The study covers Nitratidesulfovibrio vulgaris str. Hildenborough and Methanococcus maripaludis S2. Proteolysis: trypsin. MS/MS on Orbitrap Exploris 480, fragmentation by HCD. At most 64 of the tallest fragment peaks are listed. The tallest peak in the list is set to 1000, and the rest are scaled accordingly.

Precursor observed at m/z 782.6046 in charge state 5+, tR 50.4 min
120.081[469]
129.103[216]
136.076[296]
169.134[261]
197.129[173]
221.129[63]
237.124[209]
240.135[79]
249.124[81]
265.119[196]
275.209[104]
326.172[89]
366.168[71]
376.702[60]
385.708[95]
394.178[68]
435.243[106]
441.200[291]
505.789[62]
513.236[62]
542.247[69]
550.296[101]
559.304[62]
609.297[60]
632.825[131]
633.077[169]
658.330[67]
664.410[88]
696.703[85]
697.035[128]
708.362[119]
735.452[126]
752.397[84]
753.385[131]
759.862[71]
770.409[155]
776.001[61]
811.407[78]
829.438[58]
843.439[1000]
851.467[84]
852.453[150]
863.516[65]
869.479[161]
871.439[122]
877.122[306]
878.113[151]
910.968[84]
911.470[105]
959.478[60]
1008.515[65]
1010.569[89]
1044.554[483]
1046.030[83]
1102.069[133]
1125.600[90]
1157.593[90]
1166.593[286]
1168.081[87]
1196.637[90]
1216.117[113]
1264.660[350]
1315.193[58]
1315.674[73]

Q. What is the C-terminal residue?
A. Lysine (K)

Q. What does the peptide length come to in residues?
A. 34 residues in total.

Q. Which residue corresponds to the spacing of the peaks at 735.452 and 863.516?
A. The spacing comes out at 128.064. That corresponds to glutamine (Q), residue mass 128.059.

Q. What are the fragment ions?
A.
  275.21 y2
  664.41 y5
  735.45 y6
  863.52 y7
  1010.57 y8
  505.79 y8²⁺
  1125.60 y9
  1196.64 y10
  829.44 y14²⁺
  910.97 y15²⁺
  1044.55 y18²⁺
  696.70 y18³⁺
  1102.07 y19²⁺
  1166.59 y20²⁺
  1216.12 y21²⁺
  1264.66 y22²⁺
  843.44 y22³⁺
  1315.19 y23²⁺
  877.12 y23³⁺
  770.41 b7
  385.71 b7²⁺
  869.48 b8
  435.24 b8²⁺
  559.30 b10²⁺
  911.47 b16²⁺
  129.10 y1-H2O
  1157.59 y20-H2O²⁺
  240.14 b2-NH3
  752.40 b7-H2O
  753.39 b7-NH3
  376.70 b7-H2O²⁺
  851.47 b8-H2O
  852.45 b8-NH3
  550.30 b10-H2O²⁺
  169.13 int(PV-CO)
  197.13 int(PV)
  221.13 int(FT-CO)
  237.12 int(TY-CO)
  249.12 int(FT)
  265.12 int(TY)
  326.17 int(PVE)
  366.17 int(TYT)
  441.20 int(PVED)
  513.24 int(FTYT)
  120.08 imm(F)
  136.08 imm(Y)
  697.04 y18³⁺ isotope

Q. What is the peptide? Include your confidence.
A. QKDPSTLVFTYTPVEDPAVYKDAFADFQAFLEKK
Est. probability: 99%

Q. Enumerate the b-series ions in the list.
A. b7, b8, b10 and b16.